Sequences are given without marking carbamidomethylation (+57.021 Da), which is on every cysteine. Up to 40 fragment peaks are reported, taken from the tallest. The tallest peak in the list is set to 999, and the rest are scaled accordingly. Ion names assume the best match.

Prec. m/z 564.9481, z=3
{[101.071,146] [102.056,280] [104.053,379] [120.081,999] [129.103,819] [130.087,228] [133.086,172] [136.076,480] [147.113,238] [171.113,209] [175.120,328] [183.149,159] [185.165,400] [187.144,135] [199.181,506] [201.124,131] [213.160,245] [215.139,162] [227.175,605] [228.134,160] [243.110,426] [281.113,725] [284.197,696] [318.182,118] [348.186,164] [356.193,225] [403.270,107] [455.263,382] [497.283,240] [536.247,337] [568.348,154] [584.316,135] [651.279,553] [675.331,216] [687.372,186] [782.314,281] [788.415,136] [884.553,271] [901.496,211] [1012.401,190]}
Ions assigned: 129.10 [y1-H2O] | 651.28 [y6] | 185.17 [a2] | 455.26 [b4] | 104.05 [Imm-M] | 536.25 [y5] | 782.31 [y7] | 102.06 [Imm-E] | 213.16 [b2] | 147.11 [y1] | 130.09 [y1-NH3] | 356.19 [int INQ] | 1012.40 [y9] | 348.19 [y3] | 568.35 [b5] | 101.07 [Imm-Q]
Call: VINQILTEMDGMNSK, probability 99%
Modifications: none; Molecular formula: C70H121N19O25S2; Precursor mass error: +0.1 ppm; Explained intensity: 40%; Bonds covered: 9 of 14; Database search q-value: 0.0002; Taxon: Trypanosoma brucei; Residues whose order the peaks leave open: V1-I2, N3-Q4, T7-E8, G11-M12, N13-S14

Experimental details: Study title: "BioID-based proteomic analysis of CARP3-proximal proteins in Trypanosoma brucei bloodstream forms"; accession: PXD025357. The sample was prepared from Trypanosoma brucei. Sample conditions: material: cells; time: bloodstream form. enzyme=trypsin. Data acquired on Q Exactive. Fragments with a clear isotope pattern were recalculated as singly charged ions.